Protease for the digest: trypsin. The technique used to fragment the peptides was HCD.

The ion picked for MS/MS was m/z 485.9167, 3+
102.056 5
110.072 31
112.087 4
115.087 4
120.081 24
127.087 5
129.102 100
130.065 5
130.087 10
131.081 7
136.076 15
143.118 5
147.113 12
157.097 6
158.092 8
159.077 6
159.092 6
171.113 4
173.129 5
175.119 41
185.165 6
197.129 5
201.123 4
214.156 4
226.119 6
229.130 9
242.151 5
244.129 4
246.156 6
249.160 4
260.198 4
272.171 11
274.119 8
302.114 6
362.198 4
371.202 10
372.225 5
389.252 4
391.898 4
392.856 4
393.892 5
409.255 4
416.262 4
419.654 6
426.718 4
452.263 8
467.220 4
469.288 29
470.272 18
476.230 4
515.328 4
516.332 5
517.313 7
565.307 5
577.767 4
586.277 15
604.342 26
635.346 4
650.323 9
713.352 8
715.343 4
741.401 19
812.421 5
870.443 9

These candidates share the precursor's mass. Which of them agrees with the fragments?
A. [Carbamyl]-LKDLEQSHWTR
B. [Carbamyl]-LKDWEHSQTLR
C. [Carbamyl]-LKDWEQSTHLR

B, that is, [Carbamyl]-LKDWEHSQTLR. Ion types: b and y; matched: 4 for A, 11 for B and 8 for C.

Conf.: 0.99
Annotated peaks:
129.102: a1+
175.119: y1+
110.072: imm(H)
604.342: y5+
741.401: y6+
586.277: y9++
371.202: y6++
650.323: y10++
870.443: y7+
274.119: int(DW-CO)
158.092: y1-NH3+
517.313: y4+
157.097: b1+
302.114: int(DW)
159.092: imm(W)
102.056: imm(E)
372.225: a3+
577.767: y9-NH3++
362.198: y6-H2O++
426.718: y7-H2O++
715.343: b5+
389.252: y3+
244.129: int(KD)
112.087: imm(R-NH3)